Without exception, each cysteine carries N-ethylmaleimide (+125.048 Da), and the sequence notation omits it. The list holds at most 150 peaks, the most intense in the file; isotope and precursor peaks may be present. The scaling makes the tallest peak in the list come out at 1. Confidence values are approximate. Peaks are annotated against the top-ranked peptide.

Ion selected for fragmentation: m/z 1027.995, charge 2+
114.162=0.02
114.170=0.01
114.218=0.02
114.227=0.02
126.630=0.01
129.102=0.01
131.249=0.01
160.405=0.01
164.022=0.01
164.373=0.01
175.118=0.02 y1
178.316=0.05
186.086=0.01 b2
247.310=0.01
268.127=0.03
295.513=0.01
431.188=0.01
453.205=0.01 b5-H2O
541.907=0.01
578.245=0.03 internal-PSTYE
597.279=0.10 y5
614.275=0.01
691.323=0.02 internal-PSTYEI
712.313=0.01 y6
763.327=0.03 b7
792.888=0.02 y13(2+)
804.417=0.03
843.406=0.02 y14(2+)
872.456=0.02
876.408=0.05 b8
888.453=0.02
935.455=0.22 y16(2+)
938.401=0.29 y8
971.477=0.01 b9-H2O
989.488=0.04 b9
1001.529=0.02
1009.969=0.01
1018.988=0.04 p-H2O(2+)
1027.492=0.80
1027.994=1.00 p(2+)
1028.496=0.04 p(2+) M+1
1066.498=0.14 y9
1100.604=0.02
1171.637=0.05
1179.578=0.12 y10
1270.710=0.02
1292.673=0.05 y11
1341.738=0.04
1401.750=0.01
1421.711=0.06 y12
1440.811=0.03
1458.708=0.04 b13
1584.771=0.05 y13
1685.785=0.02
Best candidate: ANPSTYEILKPEDFGMSR
Estimated probability: 0.99
Alternative assignments: -
Mods: none; Chemical formula: C90H139N23O30S; Intensity explained: 64%; Bonds covered: 11 of 17; Neutral mass: 2053.975 Da; Specificity: one end was not made by the enzyme; Residues whose order the peaks leave open: A1-N2, P3-S4, P11-E12, F14-S17

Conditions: Species listed for the study: Yarrowia lipolytica and Rhodotorula toruloides. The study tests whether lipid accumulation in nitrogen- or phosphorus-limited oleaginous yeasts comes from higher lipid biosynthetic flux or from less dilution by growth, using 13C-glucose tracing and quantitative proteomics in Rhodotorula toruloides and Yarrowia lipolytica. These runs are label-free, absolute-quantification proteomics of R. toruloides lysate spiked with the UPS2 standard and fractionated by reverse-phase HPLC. Recorded for this sample: strain: IFO0880; material: cells; method: label-free data-dependent acquisition, Orbitrap Fusion Lumos. Digested with trypsin. Fragmentation: HCD.